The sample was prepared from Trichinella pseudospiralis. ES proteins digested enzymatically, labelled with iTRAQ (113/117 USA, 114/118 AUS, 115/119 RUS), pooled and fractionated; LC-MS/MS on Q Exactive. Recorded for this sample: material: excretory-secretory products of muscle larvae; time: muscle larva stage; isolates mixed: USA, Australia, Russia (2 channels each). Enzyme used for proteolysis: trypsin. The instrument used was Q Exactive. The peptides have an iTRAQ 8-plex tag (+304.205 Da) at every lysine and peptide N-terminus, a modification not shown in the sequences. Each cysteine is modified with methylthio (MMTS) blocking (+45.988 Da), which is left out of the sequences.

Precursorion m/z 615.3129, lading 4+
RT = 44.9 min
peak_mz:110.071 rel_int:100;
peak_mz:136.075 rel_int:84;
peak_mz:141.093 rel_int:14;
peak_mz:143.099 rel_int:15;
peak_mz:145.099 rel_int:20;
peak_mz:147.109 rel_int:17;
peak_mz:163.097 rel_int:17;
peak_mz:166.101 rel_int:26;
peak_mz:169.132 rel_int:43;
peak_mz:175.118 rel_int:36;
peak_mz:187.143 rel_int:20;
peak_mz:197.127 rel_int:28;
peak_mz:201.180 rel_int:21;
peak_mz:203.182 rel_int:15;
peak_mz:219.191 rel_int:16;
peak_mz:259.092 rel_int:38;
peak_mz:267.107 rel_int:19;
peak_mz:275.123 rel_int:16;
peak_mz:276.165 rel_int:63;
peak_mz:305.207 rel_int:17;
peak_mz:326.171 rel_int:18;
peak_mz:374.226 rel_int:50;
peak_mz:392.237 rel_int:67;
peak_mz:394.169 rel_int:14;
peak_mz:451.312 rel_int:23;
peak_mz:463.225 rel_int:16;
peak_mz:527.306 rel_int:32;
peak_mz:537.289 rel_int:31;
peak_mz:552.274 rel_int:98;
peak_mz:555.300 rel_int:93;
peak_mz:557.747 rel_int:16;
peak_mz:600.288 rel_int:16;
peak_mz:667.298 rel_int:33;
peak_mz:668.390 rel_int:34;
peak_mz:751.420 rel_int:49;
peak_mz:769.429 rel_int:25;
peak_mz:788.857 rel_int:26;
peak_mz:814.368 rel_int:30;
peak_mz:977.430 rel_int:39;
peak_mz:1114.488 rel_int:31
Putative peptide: SYITLPVEHHYFDFETR (99%)
Chemical formula: C108[13C]7H164N27[15N]O32
Monoisotopic mass: 2457.2272 Da
Precursor error: -1.9 ppm
Backbone bonds with an ion: 11 of 16
Neutral mass: 2457.222 Da
Order not shown by the fragments: S1-Y2, P6-H9, F14-E15
Peak identities: 175.118 y1+; 276.165 y2+; 552.274 y4+; 667.298 y5+; 814.368 y6+; 977.430 y7+; 1114.488 y8+; 557.747 y8++; 788.857 y12++; 555.300 b2+; 668.390 b3+; 769.429 b4+; 537.289 b2-H2O+; 751.420 b4-H2O+; 527.306 a2+; 169.132 internal PV-CO; 197.127 internal PV; 267.107 internal EH; 275.123 internal HH; 326.171 internal PVE; 463.225 internal PVEH; 600.288 internal PVEHH; 110.071 imm H; 136.075 imm Y